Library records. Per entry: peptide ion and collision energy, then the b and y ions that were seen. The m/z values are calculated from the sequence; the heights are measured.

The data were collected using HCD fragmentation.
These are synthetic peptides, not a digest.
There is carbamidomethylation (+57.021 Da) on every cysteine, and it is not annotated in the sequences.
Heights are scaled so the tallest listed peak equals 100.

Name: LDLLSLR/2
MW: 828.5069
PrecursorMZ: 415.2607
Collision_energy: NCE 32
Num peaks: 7
175.119 30 y1
229.118 41 b2
342.202 9 b3
375.235 69 y3
488.319 72 y4
601.403 100 y5
716.430 89 y6

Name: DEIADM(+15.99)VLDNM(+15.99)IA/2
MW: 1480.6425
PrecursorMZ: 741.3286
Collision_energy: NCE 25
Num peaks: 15
203.139 45 y2
245.077 100 b2
350.174 11 y3
358.161 61 b3
429.198 21 b4
464.217 11 y4
544.225 13 b5
579.244 7 y5
691.260 20 b6
790.329 43 b7
903.413 26 b8
1018.440 15 b9
1124.496 7 y10
1132.483 20 b10
1279.518 56 b11

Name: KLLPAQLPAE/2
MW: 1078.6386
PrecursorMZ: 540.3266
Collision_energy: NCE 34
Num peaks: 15
148.060 28 y1
219.098 12 y2
242.186 4 b2
316.150 100 y3
326.213 8 b6²⁺
355.270 30 b3
382.755 3 b7²⁺
429.234 10 y4
431.281 2 b8²⁺
452.323 2 b4
523.360 5 b5
651.419 21 b6
725.383 7 y7
764.503 32 b7
932.593 4 b9

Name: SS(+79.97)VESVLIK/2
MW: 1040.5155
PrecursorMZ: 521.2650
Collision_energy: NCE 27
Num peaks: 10
147.113 33 y1
255.038 10 b2
260.197 17 y2
373.281 13 y3
394.250 3 y7²⁺
559.381 42 y5
688.424 100 y6
782.333 1 b7
787.492 20 y7
895.417 1 b8

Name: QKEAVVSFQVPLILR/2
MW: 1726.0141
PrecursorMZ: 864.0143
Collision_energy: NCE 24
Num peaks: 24
175.119 9 y1
257.161 7 b2
288.203 12 y2
386.203 18 b3
401.287 3 y3
457.241 10 b4
556.309 24 b5
611.424 54 y5
655.377 25 b6
710.492 19 y6
742.409 8 b7
799.985 7 y14²⁺
838.551 29 y7
889.478 10 b8
985.619 29 y8
1017.536 7 b9
1072.651 100 y9
1116.605 23 b10
1171.720 91 y10
1270.788 28 y11
1341.825 23 y12
1439.826 2 b13
1470.868 32 y13
1552.910 4 b14

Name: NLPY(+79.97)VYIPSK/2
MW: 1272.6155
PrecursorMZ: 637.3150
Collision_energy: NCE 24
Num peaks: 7
228.134 9 b2
331.198 5 y3
523.752 100 y8²⁺
580.294 3 y9²⁺
943.432 1 b7
949.443 1 y7
1046.496 30 y8

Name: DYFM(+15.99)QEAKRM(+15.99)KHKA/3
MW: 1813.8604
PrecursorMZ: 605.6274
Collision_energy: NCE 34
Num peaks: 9
218.150 60 y2
279.098 90 b2
355.209 40 y3
426.166 20 b3
493.290 10 y8²⁺
557.811 20 y9²⁺
621.840 50 y10²⁺
695.358 70 y11²⁺
768.892 100 y12²⁺

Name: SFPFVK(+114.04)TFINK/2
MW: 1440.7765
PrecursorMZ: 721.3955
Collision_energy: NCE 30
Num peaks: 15
147.113 3 y1
235.108 4 b2
261.156 8 y2
332.160 1 b3
374.240 2 y3
482.285 1 y7²⁺
521.308 3 y4
555.819 2 y8²⁺
604.345 100 y9²⁺
622.356 6 y5
677.880 2 y10²⁺
864.494 10 y6
963.562 10 y7
1110.631 6 y8
1207.683 13 y9

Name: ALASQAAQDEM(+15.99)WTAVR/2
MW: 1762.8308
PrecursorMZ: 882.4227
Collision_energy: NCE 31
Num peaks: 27
175.119 39 y1
185.128 79 b2
256.166 46 b3
274.187 22 y2
343.198 16 b4
345.224 39 y3
446.272 37 y4
471.256 16 b5
542.293 22 b6
576.261 1 y9²⁺
611.780 1 y10²⁺
613.330 8 b7
632.352 31 y5
711.328 4 y12²⁺
741.389 2 b8
754.844 1 y13²⁺
779.387 21 y6
856.416 2 b9
908.429 35 y7
1023.456 62 y8
1151.515 70 y9
1222.552 100 y10
1293.589 79 y11
1421.648 11 y12
1490.658 1 b14
1508.680 11 y13
1579.717 4 y14

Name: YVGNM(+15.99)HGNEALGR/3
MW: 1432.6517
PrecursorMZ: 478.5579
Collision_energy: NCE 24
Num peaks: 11
232.140 1 y2
263.139 9 b2
345.224 2 y3
416.262 2 y4
427.217 2 y8²⁺
500.735 3 y9²⁺
557.757 2 y10²⁺
586.267 100 y11²⁺
635.802 18 y12²⁺
716.369 4 y7
853.427 2 y8

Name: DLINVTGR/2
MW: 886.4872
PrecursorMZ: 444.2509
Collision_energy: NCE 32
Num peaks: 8
175.119 6 y1
229.118 28 b2
232.140 5 y2
333.188 22 y3
342.202 3 b3
432.257 24 y4
546.299 100 y5
659.383 56 y6

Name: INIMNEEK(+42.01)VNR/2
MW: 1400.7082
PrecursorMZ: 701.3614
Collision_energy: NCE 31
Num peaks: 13
175.119 6 y1
228.134 100 b2
289.162 14 y2
341.218 27 b3
388.230 11 y3
558.336 16 y4
587.798 2 y9²⁺
687.378 26 y5
816.421 25 y6
930.464 83 y7
1061.504 91 y8
1174.589 37 y9
1288.631 8 y10